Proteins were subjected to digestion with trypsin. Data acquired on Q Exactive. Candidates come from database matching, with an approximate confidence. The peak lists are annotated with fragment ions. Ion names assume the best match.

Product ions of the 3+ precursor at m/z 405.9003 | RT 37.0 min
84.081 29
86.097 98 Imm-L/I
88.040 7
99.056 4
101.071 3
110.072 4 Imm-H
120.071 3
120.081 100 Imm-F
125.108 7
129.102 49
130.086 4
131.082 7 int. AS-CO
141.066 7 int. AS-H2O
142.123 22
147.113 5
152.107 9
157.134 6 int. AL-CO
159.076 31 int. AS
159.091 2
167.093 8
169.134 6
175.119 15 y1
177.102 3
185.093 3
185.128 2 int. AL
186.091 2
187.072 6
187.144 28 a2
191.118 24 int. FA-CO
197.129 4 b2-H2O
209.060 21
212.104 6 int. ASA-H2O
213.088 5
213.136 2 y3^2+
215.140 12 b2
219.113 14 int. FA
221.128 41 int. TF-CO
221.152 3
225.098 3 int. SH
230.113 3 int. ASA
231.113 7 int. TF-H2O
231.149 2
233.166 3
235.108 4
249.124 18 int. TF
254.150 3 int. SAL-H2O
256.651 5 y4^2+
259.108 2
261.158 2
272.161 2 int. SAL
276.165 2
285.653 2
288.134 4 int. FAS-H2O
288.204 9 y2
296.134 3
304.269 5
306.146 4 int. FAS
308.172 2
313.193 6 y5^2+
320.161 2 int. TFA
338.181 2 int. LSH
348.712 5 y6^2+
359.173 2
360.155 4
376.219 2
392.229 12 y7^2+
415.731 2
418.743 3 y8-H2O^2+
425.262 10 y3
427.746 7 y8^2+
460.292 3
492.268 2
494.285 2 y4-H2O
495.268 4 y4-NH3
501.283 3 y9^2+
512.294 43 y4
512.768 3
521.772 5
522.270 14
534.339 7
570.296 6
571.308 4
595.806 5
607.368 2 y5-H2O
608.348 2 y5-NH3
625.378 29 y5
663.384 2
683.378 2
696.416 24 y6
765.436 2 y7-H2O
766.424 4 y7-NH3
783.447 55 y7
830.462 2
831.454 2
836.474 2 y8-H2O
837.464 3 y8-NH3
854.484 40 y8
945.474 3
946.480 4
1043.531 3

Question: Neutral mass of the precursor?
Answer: 1214.679 Da, from (m/z − 1.00728) × 3.

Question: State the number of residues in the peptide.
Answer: The peptide is 11 residues long.

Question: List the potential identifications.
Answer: LTFASALSHLR (confidence 99%)

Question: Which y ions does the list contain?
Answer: y1, y2, y3, y4, y5, y6, y7, y8 and y9.

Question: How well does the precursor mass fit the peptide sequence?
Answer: Theoretical m/z = 405.8997, thus error = +1.6 ppm.

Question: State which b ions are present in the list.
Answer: b2.